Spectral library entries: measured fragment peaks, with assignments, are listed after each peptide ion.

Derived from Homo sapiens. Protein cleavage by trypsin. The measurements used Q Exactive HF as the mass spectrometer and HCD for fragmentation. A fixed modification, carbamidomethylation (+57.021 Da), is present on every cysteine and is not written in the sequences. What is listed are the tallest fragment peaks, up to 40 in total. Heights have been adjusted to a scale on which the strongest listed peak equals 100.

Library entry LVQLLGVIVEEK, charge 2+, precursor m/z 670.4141
120.081	50	?
127.766	19	?
129.102	53	y1-H2O
136.076	35	?
147.113	29	y1
159.092	38	?
163.112	32	?
167.123	17	?
170.060	23	?
185.165	93	a2
197.129	18	?
213.160	35	b2
214.155	26	?
227.176	21	?
228.134	24	?
229.119	18	?
239.105	81	?
242.150	27	?
258.145	22	y2-H2O
270.181	37	internal LGV
341.217	86	b3
405.198	35	y3
443.193	20	?
467.160	27	?
468.162	34	?
469.209	100	?
485.168	25	?
486.172	29	?
504.266	39	y4
505.275	63	?
555.834	25	?
617.351	32	y5
749.393	23	?
773.441	72	y7
821.432	17	?
886.528	39	y8
999.605	29	y9
1009.543	19	?
1110.644	20	y10-NH3
1323.081	19	?
Est. probability: 0.99

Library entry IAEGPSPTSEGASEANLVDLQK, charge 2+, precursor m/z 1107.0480
147.113	25	y1
155.082	17	internal GP
157.133	31	a2
185.129	24	b2
234.750	16	?
257.161	15	y2-H2O
275.171	29	y2
295.952	17	?
314.172	17	b3
335.134	20	?
371.158	19	internal EGPS
388.256	36	y3
415.184	20	internal PTSE
422.203	22	?
481.875	15	?
498.050	18	?
503.282	100	y4
537.268	23	b6-H2O
555.272	17	b6
602.353	38	y5
638.276	20	?
670.893	18	?
686.237	16	?
715.440	23	y6
829.479	43	y7
829.912	69	y16 2+
859.377	24	?
900.514	44	y8
950.468	27	y19 2+
1029.563	24	y9
1057.477	22	?
1116.592	65	y10
1244.647	83	y12
1385.683	15	?
1460.729	56	y14
1561.796	18	y15
1641.797	17	y16-NH3
1658.816	93	y16
1745.869	16	y17
1873.349	20	?
Est. probability: 0.99

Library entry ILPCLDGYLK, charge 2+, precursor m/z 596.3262
120.081	21	?
129.102	12	y1-H2O
130.086	10	y1-NH3
136.076	15	imm. Y
143.118	6	?
147.113	14	y1
157.133	26	?
173.129	7	?
175.119	12	?
185.129	13	?
187.144	100	?
197.129	5	?
199.180	34	a2
201.124	11	?
211.144	6	?
215.138	28	?
227.175	9	b2
229.119	6	?
239.106	35	?
244.165	9	?
258.090	10	?
291.120	7	?
329.128	9	?
330.165	51	?
337.127	5	?
341.091	8	?
341.127	9	?
374.721	9	?
480.282	5	y4
483.241	26	y8 2+
486.200	6	internal PCLD
538.297	6	?
706.285	6	internal PCLDGY
708.393	11	y6
748.435	76	?
765.420	6	?
861.518	13	?
868.425	17	y7
965.477	22	y8
976.545	49	?
Est. probability: 0.99

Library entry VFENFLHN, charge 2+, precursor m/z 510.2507
120.081	88	imm. F
129.102	6	?
131.118	9	?
136.076	7	?
147.113	3	?
156.077	100	?
175.119	4	?
219.149	39	a2
221.095	4	?
225.123	10	?
234.124	4	?
239.106	36	?
242.150	62	?
244.093	4	?
247.144	8	b2
249.124	5	?
251.150	12	?
252.109	5	y2-H2O
253.093	6	y2-NH3
257.047	4	?
259.075	5	?
267.120	41	?
269.161	64	?
270.120	42	y2
355.234	6	?
379.209	4	?
380.193	6	?
383.203	8	y3
391.161	11	internal FEN
391.197	4	?
451.219	7	?
530.275	6	y4
641.305	4	?
643.413	7	?
644.316	6	y5
696.368	4	?
742.485	5	?
755.349	5	y6-H2O
773.359	9	y6
920.426	8	y7
Est. probability: 0.99

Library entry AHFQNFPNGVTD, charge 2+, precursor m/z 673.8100
120.080	31	imm. F
129.102	31	?
134.045	15	y1
136.076	18	?
147.113	13	?
192.077	10	?
201.123	58	internal VT
209.103	43	b2
212.103	21	internal PN
214.118	11	?
217.082	21	y2-H2O
229.118	40	?
235.092	100	y2
239.106	53	?
258.144	24	internal GVT
269.124	32	internal PNG
302.116	10	?
323.171	21	?
340.197	11	?
356.172	25	b3
368.193	11	internal PNGV
371.230	9	?
387.186	11	?
390.176	10	internal FQN
401.184	18	?
484.230	13	b4
500.256	9	?
507.232	13	b9 2+
598.273	25	b5
602.278	14	y6
619.313	16	?
628.347	9	?
717.347	18	a6
728.321	10	b6-NH3
745.341	85	b6
860.493	17	?
996.430	12	b9-NH3
1013.457	44	b9
1112.522	9	b10
1113.536	10	?
Est. probability: 0.99